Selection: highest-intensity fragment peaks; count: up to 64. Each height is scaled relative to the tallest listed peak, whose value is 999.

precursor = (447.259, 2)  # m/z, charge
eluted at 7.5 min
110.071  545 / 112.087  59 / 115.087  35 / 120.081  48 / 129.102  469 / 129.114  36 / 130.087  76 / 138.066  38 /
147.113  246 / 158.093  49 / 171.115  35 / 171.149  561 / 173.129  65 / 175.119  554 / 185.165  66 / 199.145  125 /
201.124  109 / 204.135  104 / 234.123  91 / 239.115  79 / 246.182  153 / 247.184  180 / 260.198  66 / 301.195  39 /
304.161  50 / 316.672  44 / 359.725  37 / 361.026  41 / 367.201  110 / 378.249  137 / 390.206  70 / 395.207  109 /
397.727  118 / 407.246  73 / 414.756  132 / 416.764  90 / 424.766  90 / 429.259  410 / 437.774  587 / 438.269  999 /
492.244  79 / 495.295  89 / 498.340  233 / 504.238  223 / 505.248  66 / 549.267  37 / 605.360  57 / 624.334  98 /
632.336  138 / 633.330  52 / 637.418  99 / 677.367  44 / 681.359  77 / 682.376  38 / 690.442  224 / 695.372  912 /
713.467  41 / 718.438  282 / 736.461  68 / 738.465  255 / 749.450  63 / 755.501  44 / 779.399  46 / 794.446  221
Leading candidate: VVAEKYGK
Estimated confidence: 0.99
PTMs: none | Molecular formula: C41H68N10O12 | Matched intensity: 32% | Bond coverage: 7 of 7 | Protein's organism: Methanococcus maripaludis | Stretches of unproven order: none
Matched peaks:
110.071  545 = ? / 112.087  59 = ? / 115.087  35 = ? / 120.081  48 = ? / 129.102  469 = y1-H2O / 129.114  36 = ? / 130.087  76 = y1-NH3 / 138.066  38 = ? /
147.113  246 = y1 / 158.093  49 = ? / 171.115  35 = ? / 171.149  561 = a2 / 173.129  65 = ? / 175.119  554 = ? / 185.165  66 = ? / 199.145  125 = b2 /
201.124  109 = ? / 204.135  104 = y2 / 234.123  91 = ? / 239.115  79 = ? / 246.182  153 = ? / 247.184  180 = ? / 260.198  66 = ? / 301.195  39 = ? /
304.161  50 = y5-NH3^2 / 316.672  44 = ? / 359.725  37 = ? / 361.026  41 = ? / 367.201  110 = y3 / 378.249  137 = ? / 390.206  70 = ? / 395.207  109 = ? /
397.727  118 = y7^2 / 407.246  73 = ? / 414.756  132 = ? / 416.764  90 = ? / 424.766  90 = ? / 429.259  410 = ? / 437.774  587 = ? / 438.269  999 = ? /
492.244  79 = int AEKY / 495.295  89 = y4 / 498.340  233 = ? / 504.238  223 = ? / 505.248  66 = ? / 549.267  37 = ? / 605.360  57 = ? / 624.334  98 = y5 /
632.336  138 = ? / 633.330  52 = ? / 637.418  99 = ? / 677.367  44 = y6-H2O / 681.359  77 = ? / 682.376  38 = ? / 690.442  224 = ? / 695.372  912 = y6 /
713.467  41 = ? / 718.438  282 = ? / 736.461  68 = ? / 738.465  255 = ? / 749.450  63 = ? / 755.501  44 = ? / 779.399  46 = ? / 794.446  221 = y7

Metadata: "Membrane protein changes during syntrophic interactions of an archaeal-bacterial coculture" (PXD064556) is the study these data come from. Species listed for the study: Nitratidesulfovibrio vulgaris str. Hildenborough and Methanococcus maripaludis S2. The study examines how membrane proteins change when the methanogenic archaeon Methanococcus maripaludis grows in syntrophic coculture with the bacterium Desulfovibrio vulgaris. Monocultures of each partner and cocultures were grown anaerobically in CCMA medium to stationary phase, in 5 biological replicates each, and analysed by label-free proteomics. The sample: treatment: monoculture; material: whole cells; medium: CCMA medium, anaerobic, 37 °C; time: stationary phase. The sample was digested using trypsin. Fragment spectra were generated by HCD and measured on Orbitrap Exploris 480.